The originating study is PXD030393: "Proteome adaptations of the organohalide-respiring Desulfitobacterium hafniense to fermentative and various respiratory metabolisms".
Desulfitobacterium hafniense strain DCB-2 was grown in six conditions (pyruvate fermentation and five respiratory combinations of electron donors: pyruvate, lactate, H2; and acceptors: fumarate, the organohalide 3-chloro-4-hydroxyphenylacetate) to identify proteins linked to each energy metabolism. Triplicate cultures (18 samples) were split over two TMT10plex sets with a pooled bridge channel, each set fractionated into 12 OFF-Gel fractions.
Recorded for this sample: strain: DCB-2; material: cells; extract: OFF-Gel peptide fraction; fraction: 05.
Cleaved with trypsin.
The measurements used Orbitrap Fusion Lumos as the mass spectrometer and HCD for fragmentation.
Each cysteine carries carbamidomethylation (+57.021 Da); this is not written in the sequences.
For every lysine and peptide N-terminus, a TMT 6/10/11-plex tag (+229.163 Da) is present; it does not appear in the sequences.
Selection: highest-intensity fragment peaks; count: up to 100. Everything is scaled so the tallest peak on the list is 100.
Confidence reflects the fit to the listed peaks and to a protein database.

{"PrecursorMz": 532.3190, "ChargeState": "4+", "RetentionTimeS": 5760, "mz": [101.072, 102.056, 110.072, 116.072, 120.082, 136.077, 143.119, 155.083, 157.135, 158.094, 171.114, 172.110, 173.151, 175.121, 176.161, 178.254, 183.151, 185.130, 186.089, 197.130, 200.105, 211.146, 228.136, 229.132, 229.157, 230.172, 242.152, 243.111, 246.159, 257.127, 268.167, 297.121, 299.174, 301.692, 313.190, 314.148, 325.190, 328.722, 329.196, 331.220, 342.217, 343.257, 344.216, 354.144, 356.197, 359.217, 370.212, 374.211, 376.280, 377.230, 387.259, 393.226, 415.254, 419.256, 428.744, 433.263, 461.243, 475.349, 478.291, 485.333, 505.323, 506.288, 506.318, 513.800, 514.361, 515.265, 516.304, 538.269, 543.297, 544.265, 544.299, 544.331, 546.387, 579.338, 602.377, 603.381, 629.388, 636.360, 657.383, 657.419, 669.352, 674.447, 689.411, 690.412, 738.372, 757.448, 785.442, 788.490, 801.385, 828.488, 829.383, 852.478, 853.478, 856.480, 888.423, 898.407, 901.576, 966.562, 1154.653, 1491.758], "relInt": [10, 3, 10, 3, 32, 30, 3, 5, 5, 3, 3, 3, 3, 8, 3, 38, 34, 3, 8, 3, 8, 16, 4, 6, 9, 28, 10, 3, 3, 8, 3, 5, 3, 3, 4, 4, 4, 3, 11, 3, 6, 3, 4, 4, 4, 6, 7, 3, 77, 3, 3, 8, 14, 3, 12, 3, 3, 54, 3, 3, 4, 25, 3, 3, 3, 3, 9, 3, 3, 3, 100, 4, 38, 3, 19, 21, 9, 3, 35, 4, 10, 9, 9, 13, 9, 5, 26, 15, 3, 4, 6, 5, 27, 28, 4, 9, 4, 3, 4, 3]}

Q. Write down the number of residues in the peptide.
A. Residue count: 18.

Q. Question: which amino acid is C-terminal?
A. That is lysine (K).

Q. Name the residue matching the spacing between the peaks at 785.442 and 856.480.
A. The gap comes to 71.038. The residue that fits is alanine (A), residue mass 71.037.

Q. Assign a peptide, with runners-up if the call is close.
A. GGAELQAIGAGALNQAVK (firm, 99%)

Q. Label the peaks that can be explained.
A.
y1 376.280
y2 475.349
y3 546.387
y4 674.447
y5 788.490
y6 901.576
b2 344.216
b3 415.254
b4 544.299
b5 657.383
b6 785.442
b7 856.480
b11 1154.653
y4-NH3 657.419
a3 387.259
a4 516.304
a5 629.388
a6 757.448
a7 828.488
int. GAG 186.089
int. AGA 200.105
int. AIG 242.152
int. GAGA 257.127
int. ALN 299.174
int. LQA 313.190
int. NQA 314.148
int. LNQ 356.197
int. QAIG 370.212
Q immonium 101.072
E immonium 102.056
whole tag 230.172

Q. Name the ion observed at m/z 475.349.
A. The m/z 475.349 peak is y2, meaning the last 2 residues (VK), charge 1+.